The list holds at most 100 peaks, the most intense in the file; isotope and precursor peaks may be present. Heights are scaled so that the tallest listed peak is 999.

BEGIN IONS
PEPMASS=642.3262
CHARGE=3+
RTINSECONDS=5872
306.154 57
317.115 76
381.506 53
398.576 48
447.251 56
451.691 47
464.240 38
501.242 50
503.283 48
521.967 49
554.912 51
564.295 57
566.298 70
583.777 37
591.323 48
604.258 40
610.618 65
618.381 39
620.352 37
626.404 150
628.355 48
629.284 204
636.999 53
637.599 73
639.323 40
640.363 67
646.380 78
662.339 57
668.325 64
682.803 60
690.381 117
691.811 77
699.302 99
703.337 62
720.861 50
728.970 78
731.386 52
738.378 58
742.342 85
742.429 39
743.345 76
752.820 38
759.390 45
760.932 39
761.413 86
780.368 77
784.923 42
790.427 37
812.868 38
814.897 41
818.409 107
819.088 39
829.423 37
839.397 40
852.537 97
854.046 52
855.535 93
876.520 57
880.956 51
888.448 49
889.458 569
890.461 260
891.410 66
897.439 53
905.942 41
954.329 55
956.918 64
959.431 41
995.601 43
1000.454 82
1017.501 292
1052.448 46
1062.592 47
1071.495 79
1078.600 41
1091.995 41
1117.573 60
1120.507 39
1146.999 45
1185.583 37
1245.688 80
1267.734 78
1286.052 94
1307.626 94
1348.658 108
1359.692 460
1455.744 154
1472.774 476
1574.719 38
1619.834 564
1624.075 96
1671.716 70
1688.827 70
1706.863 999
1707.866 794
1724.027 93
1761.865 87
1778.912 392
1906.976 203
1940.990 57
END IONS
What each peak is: no assignments
Candidates, best first: no confident match
Observed mass: 1923.957 Da

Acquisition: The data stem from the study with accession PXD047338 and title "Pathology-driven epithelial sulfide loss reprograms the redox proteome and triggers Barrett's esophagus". The sample was sourced from Homo sapiens. Conditions of this sample: material: esophageal biopsy. Digestion was done with trypsin. Instrument for these spectra: timsTOF Pro 2.